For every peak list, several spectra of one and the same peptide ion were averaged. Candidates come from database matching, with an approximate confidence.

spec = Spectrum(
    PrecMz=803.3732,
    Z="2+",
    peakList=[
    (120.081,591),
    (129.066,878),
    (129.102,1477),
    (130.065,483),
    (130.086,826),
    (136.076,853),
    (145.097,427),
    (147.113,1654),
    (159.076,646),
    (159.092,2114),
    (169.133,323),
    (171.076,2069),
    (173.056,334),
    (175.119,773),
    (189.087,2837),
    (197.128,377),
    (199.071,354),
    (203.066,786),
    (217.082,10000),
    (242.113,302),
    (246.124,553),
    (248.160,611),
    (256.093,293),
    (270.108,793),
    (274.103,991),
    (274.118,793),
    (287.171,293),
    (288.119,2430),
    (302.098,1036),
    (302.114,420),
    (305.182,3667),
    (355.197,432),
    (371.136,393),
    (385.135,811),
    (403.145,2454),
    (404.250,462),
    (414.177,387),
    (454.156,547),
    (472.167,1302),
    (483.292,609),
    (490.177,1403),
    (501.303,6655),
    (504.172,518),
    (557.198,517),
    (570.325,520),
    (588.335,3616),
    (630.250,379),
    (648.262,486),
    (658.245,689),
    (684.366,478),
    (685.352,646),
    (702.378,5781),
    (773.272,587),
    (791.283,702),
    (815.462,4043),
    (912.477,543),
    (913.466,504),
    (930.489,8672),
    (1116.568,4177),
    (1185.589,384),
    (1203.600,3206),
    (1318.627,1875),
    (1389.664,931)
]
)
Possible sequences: {"TDADSWDINSPVGTK": "almost certain, 99%"}
Modified residues: none
Theoretical neutral mass: 1604.7318 Da
Share of listed intensity explained: 90%
Bonds covered: 13 of 14
Fragment assignments: y1 at 147.113, y2 at 248.160, y3 at 305.182, y4 at 404.250, y5 at 501.303, y6 at 588.335, y7 at 702.378, y8 at 815.462, y9 at 930.489, y10 at 1116.568, y11 at 1203.600, y12 at 1318.627, y13 at 1389.664, b2 at 217.082, b3 at 288.119, b4 at 403.145, b5 at 490.177, b7 at 791.283, y1-H2O at 129.102, y1-NH3 at 130.086, y3-H2O at 287.171, y5-H2O at 483.292, y6-H2O at 570.325, y7-H2O at 684.366, y7-NH3 at 685.352, y9-H2O at 912.477, y9-NH3 at 913.466, y11-H2O at 1185.589, b2-H2O at 199.071, b3-H2O at 270.108, b4-H2O at 385.135, b5-H2O at 472.167, b6-H2O at 658.245, b7-H2O at 773.272, a2 at 189.087, internal GT at 159.076, internal PV-CO at 169.133, internal PV at 197.128, internal DS at 203.066, internal SW-CO at 246.124, internal ADS-H2O at 256.093, internal ADS at 274.103, internal SW at 274.118, internal DAD at 302.098, internal WD at 302.114, internal PVGT at 355.197, internal DSWD at 504.172, imm W at 159.092

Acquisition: Sampled organism(s): Escherichia coli. Fragmentation technique: HCD.